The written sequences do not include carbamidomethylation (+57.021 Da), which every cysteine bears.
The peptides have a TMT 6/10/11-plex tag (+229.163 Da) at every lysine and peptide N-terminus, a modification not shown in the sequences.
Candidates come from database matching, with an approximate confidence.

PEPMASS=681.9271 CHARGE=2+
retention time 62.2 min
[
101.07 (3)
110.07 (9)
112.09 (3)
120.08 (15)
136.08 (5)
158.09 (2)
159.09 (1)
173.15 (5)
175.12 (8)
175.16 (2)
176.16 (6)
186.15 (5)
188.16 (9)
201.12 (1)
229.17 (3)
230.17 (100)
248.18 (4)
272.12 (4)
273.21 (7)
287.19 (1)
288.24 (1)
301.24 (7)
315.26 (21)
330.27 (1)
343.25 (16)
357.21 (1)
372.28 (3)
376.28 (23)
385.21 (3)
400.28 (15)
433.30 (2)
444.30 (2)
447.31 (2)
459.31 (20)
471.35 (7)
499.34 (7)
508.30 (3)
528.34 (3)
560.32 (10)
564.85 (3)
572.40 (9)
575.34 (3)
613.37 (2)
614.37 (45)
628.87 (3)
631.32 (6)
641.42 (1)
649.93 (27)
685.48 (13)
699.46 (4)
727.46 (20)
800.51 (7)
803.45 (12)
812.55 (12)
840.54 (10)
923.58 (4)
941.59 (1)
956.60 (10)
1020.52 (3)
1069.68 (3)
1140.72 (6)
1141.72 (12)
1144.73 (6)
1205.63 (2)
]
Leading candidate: IGVDLIM[Oxidation]K [confident]
PTMs: oxidation on M7; Molecular formula: C56[13C]8H113N11[15N]2O16S; Error: +2.8 ppm; Share of listed intensity explained: 67%; Cleavages seen: 7 of 7; Protein: Eukaryotic translation initiation factor 3 subunit F (Eif3f, Q9DCH4); Location: 251-258; Neutral mass: 1361.840 Da
Ions assigned: 230.17 is whole tag | 272.12 is int GVD | 315.26 is a1 | 343.25 is b1 | 372.28 is a2 | 376.28 is y1 | 385.21 is int GVDL | 400.28 is b2 | 459.31 is y2-CH4SO | 471.35 is a3 | 499.34 is b3 | 572.40 is y3-CH4SO | 614.37 is b4 | 649.93 is p-CH4SO^2 | 685.48 is y4-CH4SO | 699.46 is a5 | 727.46 is b5 | 800.51 is y5-CH4SO | 812.55 is a6 | 840.54 is b6 | 923.58 is b7-CH4SO | 956.60 is y7-CH4SO
Probably mixed in: LTMLDIASNR (2+), giving 175.12 is y1 | 444.30 is b2 | 560.32 is y5 | 575.34 is b3 | 803.45 is b5 | 1020.52 is y9

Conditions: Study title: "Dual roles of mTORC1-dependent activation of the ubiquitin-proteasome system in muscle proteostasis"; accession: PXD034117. The sample material stems from Mus musculus. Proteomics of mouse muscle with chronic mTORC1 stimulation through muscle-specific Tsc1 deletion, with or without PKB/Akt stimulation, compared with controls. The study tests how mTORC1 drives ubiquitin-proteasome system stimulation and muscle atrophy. Sample conditions: material: skeletal muscle. Proteolysis: trypsin. The instrument was Q Exactive HF.